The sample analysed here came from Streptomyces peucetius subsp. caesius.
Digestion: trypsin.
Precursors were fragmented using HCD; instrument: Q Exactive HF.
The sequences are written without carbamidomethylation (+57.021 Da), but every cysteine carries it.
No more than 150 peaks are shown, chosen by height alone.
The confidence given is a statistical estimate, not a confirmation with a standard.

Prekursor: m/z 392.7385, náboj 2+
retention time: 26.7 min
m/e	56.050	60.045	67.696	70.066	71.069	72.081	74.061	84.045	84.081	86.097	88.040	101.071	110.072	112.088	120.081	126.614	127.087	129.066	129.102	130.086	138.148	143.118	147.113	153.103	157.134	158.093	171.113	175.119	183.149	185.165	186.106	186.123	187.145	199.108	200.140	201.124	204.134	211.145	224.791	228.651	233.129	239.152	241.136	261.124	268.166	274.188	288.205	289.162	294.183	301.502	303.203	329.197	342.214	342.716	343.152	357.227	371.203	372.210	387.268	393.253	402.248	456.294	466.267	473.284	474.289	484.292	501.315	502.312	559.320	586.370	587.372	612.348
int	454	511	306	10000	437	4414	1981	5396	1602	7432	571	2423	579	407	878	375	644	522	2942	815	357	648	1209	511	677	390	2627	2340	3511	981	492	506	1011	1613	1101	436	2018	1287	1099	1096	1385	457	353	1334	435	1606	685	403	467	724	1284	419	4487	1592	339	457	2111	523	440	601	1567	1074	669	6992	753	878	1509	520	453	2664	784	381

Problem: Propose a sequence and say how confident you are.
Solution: TPLAINR
Confidence: firm, 99%
Alternatives: none

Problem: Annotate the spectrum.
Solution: 70.066 -> P immonium; 71.069 -> P immonium iso1; 74.061 -> a1; 86.097 -> L/I immonium; 112.088 -> R-NH3 immonium; 158.093 -> y1-NH3; 171.113 -> a2; 175.119 -> y1; 183.149 -> internal-PL-CO; 199.108 -> b2; 211.145 -> internal-PL; 289.162 -> y2; 294.183 -> b3-H2O; 342.214 -> y6++; 342.716 -> y6++ iso1; 402.248 -> y3; 473.284 -> y4; 474.289 -> y4 iso1; 586.370 -> y5; 587.372 -> y5 iso1
Probably mixed in: VRDLQPYVGK (3+, m/z 392.22): 147.113 -> y1; 204.134 -> y2; 303.203 -> y3; 371.203 -> b3; 466.267 -> y4; 484.292 -> b4; 612.348 -> b5